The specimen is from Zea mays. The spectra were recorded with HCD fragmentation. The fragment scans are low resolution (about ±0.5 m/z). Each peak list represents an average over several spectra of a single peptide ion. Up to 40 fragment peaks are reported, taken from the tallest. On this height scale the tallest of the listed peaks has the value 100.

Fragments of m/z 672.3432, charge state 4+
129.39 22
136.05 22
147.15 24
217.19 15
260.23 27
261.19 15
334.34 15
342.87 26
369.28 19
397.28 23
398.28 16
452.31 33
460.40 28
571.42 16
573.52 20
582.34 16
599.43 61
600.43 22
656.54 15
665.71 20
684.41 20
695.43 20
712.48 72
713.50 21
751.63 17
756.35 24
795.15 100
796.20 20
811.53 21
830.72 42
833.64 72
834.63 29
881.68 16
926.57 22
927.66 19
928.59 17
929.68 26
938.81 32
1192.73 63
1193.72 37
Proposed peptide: NSLHFIVDTASGDHPFDPYLSLLK
Match confidence: 99%
PTMs: none
Elemental formula: C124H184N30O37
Calculated monoisotopic mass: 2685.3439 Da
Intensity explained: 75%
Identified fragments:
129.39 22 unknown
136.05 22 Y immonium
147.15 24 y1
217.19 15 unknown
260.23 27 y2
261.19 15 unknown
334.34 15 unknown
342.87 26 unknown
369.28 19 unknown
397.28 23 unknown
398.28 16 unknown
452.31 33 b4
460.40 28 y4
571.42 16 a5
573.52 20 y5
582.34 16 b5-NH3
599.43 61 b5
600.43 22 b5 13C
656.54 15 unknown
665.71 20 y11++
684.41 20 unknown
695.43 20 b6-NH3
712.48 72 b6
713.50 21 b6 13C
751.63 17 y13++
756.35 24 unknown
795.15 100 y14++
796.20 20 unknown
811.53 21 b7
830.72 42 y15++
833.64 72 y7
834.63 29 y7 13C
881.68 16 unknown
926.57 22 b8
927.66 19 unknown
928.59 17 unknown
929.68 26 y17-H2O++
938.81 32 y17++
1192.73 63 y10
1193.72 37 y10 13C